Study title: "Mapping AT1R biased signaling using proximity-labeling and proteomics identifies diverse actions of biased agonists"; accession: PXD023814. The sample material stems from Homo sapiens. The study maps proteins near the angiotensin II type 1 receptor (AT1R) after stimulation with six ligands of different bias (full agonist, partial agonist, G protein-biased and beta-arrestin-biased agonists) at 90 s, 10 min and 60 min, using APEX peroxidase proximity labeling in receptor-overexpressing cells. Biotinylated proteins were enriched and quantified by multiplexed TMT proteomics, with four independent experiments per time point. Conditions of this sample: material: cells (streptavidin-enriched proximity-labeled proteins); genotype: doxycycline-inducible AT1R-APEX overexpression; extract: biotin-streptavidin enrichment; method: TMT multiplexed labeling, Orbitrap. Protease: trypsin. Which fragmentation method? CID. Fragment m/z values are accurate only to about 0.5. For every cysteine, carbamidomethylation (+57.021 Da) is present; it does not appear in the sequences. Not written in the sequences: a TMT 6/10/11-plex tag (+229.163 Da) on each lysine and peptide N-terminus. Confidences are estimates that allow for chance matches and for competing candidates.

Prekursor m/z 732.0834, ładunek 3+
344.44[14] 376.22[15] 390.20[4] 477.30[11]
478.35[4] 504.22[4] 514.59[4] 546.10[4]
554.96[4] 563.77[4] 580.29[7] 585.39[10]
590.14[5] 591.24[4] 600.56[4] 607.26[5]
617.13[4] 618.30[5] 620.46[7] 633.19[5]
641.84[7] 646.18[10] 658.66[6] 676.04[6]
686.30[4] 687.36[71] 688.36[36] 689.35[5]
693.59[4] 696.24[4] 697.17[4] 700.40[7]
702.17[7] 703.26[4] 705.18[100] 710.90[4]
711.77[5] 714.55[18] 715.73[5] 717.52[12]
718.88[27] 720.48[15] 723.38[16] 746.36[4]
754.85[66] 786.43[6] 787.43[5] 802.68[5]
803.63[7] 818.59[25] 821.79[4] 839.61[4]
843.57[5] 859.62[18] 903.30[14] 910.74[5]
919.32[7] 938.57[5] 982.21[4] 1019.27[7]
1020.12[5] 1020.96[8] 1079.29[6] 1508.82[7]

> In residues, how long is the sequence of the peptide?
Its length is 15 residues.

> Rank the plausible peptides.
1) PIYVDCFGNLVPLTK (very high, 99%)

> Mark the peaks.
m/z 344.44: y4++
m/z 376.22: y1+
m/z 477.30: y2+
m/z 478.35: y2+ iso1
m/z 585.39: b3-H2O+
m/z 687.36: y4+
m/z 688.36: y4+ iso1
m/z 705.18: b10++
m/z 754.85: b11++
m/z 786.43: y5+
m/z 859.62: b13++

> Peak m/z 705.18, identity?
Assignment for m/z 705.18: b10++, i.e. the first 10 residues (PIYVDCFGNL), charge 2+.

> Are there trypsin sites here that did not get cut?
Missed cleavages: none.

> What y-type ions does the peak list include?
y1, y2, y4 and y5.